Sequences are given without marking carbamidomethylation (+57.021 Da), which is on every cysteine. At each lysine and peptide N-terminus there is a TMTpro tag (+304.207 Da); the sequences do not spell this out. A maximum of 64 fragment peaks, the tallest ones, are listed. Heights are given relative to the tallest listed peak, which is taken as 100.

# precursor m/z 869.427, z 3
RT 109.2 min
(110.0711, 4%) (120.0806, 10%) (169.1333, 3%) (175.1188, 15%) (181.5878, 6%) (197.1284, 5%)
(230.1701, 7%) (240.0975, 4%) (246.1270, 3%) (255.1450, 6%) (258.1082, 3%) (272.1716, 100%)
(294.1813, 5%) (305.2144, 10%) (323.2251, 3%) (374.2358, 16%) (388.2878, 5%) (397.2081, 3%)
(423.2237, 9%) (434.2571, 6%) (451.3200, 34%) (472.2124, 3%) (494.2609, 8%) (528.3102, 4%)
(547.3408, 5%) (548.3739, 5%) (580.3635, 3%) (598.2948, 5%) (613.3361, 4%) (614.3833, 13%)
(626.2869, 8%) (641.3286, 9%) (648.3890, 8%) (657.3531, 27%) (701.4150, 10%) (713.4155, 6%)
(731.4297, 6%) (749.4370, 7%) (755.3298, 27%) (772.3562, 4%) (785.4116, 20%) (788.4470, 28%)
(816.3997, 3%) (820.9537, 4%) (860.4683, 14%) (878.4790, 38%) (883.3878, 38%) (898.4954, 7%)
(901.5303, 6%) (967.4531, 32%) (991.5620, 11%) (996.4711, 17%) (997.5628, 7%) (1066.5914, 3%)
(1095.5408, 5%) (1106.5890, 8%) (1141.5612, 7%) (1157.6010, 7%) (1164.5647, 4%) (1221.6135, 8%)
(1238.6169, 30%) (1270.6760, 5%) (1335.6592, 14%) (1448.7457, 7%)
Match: S[+79.9663]PGEQLVCLPPVEAFPNDPR [0.99]
Modifications: phosphorylation on S1; Elemental formula: C106[13C]7H178N27[15N]2O37PS; Theoretical neutral mass: 2605.2572 Da; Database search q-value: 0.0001; From protein: Isoform 2 of Protein TASOR (Tasor, Q69ZR9-2); Protein positions: 928-947; Organism: Mus musculus; Measured neutral mass: 2605.259 Da; Order not fixed by the main ion series: P2-G3, C8-L9, P11-E13, A14-F15, P16-D18
Assigned peaks:
- y1, 175.12
- y2, 272.17
- y5, 598.29
- y7, 816.40
- y10, 1141.56
- y11, 1238.62
- b1, 472.21
- b3, 626.29
- b4, 755.33
- b5, 883.39
- b6, 996.47
- b7, 1095.54
- y2-NH3, 255.15
- b3-H3PO4, 528.31
- b4-H3PO4, 657.35
- b5-H3PO4, 785.41
- b6-H3PO4, 898.50
- b7-H3PO4, 997.56
- b8-H3PO4, 1157.60
- b9-H3PO4, 1270.68
- internal PV-CO, 169.13
- internal PV, 197.13
- internal EQ-H2O, 240.10
- internal EQ, 258.11
- internal PPV, 294.18
- internal PVEA, 397.21
- internal PPVE, 423.22
- internal PPVEA, 494.26
- internal PPVEAF, 641.33
- imm. F, 120.08
- intact tag, 305.21

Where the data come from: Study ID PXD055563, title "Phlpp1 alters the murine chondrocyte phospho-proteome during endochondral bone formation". The analysed material came from Mus musculus. The sample: material: chondrocytes; extract: phosphopeptide enriched (Fe-NTA); fraction: 05. Cleavage enzyme: trypsin. Instrument used: Orbitrap Fusion Lumos.